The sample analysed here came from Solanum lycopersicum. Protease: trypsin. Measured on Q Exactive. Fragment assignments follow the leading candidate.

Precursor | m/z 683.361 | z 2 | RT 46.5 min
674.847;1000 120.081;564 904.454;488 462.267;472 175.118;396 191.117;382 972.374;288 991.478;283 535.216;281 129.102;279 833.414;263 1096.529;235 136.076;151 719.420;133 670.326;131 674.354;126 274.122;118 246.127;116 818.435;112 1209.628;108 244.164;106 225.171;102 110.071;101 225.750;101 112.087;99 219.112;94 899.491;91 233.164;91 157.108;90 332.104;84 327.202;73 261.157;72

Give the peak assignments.
175.12  y1
462.27  y4
1096.53  y9
1209.63  y10
904.45  b7
991.48  b8
157.11  y1-H2O
674.35  parent-H2O++
674.85  parent-NH3++
112.09  immonium R-NH3
136.08  immonium Y

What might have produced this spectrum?
RLYINEDSISR
Est. probability: 0.99

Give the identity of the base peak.
m/z 674.847 = parent-NH3++; the whole peptide after loss of ammonia.